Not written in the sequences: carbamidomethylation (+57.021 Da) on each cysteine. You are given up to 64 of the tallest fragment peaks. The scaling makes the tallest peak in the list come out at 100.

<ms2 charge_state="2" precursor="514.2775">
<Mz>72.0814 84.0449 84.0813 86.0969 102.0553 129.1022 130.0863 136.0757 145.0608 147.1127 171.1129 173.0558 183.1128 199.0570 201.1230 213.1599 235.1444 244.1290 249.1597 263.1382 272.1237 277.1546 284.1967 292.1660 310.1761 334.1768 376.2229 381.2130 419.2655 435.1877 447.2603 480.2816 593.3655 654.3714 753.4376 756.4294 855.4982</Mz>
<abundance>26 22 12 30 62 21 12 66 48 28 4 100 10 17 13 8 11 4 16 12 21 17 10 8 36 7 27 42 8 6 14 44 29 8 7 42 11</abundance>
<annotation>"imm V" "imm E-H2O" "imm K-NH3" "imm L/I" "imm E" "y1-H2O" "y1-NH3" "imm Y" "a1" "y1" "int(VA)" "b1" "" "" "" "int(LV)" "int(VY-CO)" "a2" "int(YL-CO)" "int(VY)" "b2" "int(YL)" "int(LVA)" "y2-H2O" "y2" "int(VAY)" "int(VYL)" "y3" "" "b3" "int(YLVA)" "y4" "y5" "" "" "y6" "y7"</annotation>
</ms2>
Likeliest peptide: [+43.0058]-EVYLVAYK, 0.90
Monoisotopic mass: 1026.5386 Da; Mass error: +1.8 ppm; Explained intensity: 93%; Bond coverage: 7 of 7; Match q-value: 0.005; Species: Rattus norvegicus

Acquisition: Organism(s): Rattus norvegicus. The study defines the protein composition of scent marks deposited by female rats and compares it with voided urine and clitoral gland extracts to identify the tissue origin of scent proteins. Samples come from Brown Norway and Wistar Han laboratory females and from wild-caught females, and were analysed by label-free quantitative proteomics. The sample: method: nanoLC-MS/MS, data-dependent acquisition, label-free. The protease here was trypsin.